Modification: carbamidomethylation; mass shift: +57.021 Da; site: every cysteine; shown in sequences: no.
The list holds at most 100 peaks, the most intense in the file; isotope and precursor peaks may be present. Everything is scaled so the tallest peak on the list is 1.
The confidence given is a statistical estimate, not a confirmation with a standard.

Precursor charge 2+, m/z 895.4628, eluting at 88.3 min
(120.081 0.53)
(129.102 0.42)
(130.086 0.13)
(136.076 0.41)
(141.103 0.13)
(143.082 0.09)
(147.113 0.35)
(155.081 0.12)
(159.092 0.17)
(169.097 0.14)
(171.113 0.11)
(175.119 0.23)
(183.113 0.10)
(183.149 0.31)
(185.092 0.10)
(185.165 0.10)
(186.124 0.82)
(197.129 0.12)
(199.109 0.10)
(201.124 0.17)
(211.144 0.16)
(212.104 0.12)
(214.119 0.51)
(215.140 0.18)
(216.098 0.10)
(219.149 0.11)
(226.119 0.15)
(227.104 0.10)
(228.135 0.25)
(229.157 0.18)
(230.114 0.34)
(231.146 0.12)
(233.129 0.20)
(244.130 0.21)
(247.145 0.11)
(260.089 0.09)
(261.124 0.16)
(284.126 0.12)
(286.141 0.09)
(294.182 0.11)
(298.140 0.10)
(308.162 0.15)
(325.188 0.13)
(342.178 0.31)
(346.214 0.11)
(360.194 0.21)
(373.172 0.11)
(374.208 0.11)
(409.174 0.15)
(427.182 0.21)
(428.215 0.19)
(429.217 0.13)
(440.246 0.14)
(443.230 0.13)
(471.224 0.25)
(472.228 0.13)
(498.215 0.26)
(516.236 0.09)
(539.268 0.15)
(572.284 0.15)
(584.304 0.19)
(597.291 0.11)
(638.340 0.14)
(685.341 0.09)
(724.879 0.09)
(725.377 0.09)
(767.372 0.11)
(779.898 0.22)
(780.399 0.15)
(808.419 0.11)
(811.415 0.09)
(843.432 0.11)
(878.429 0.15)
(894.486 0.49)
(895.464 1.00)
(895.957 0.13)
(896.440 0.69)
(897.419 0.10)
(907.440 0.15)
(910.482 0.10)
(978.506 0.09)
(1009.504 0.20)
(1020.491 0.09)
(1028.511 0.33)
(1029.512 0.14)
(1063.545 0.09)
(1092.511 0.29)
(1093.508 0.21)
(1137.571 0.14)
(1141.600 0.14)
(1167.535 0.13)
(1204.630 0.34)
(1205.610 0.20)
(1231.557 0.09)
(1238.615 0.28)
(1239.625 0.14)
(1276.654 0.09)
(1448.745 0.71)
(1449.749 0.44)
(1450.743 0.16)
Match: NVQPITQIEEVNMFK
P(correct): 0.99
Neutral mass: 1788.911 Da
Identified fragments:
| m/z | ion |
|---|---|
| 120.081 | imm. F |
| 129.102 | y1-H2O |
| 130.086 | y1-NH3 |
| 147.113 | y1 |
| 186.124 | a2 |
| 214.119 | b2 |
| 294.182 | y2 |
| 325.188 | internal VQP |
| 342.178 | b3 |
| 539.268 | y4 |
| 638.340 | y5 |
| 724.879 | y12²⁺ |
| 725.377 | y12²⁺ 13C |
| 767.372 | y6 |
| 779.898 | y13-H2O²⁺ |
| 780.399 | y13-H2O²⁺ 13C |
| 895.464 | precursor²⁺ |
| 1009.504 | y8 |
| 1137.571 | y9 |
| 1238.615 | y10 |
| 1239.625 | y10 13C |
| 1448.745 | y12 |
| 1449.749 | y12 13C |
| 1450.743 | y12 13C2 |

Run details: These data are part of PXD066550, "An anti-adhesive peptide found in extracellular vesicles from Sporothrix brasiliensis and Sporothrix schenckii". The sample derives from Sporothrix sp. Enzyme: trypsin. How were the spectra acquired? On Orbitrap Exploris 480, using HCD.